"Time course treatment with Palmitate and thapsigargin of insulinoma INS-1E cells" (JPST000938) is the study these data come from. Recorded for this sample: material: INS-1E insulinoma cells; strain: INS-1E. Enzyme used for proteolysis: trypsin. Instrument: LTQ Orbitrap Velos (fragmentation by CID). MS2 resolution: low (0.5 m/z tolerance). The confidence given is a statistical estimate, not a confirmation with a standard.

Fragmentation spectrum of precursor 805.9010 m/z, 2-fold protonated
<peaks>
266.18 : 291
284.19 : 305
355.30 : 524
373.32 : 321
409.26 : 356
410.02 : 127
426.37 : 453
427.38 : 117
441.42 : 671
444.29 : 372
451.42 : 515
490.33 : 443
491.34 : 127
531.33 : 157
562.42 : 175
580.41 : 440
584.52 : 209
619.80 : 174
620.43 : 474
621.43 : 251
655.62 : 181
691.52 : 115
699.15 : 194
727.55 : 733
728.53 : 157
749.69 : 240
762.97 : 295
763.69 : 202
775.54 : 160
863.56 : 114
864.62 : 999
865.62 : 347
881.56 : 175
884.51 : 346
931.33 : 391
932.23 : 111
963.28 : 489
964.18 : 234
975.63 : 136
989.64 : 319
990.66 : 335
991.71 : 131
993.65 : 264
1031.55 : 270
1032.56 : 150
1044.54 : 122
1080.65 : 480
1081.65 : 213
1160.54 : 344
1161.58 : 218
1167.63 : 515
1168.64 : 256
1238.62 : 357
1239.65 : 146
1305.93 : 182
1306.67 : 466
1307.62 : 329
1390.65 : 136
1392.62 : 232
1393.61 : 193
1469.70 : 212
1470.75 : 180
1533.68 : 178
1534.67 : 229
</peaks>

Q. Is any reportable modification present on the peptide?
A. Yes, namely acetylation on the N-terminus and an iTRAQ 8-plex tag on K12.

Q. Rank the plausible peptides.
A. {"[Acetyl]-ATSAASSEHFEK[iTRAQ8plex]": 0.99}

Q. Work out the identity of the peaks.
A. {"b3-H2O": 284.19, "b4-H2O": 355.30, "b4": 373.32, "b5-H2O": 426.37, "b5-H2O+i": 427.38, "b5": 444.29, "y1": 451.42, "b6": 531.33, "y2-H2O": 562.42, "y2": 580.41, "y7(2+)": 584.52, "y8(2+)": 619.80, "y9(2+)": 655.62, "y10(2+)": 699.15, "y3": 727.55, "y3+i": 728.53, "y11(2+)": 749.69, "y4": 864.62, "y4+i": 865.62, "b9": 884.51, "y5-H2O": 975.63, "y5": 993.65, "b10": 1031.55, "b10+i": 1032.56, "y6": 1080.65, "y6+i": 1081.65, "b11": 1160.54, "b11+i": 1161.58, "y7": 1167.63, "y7+i": 1168.64, "y8": 1238.62, "y8+i": 1239.65}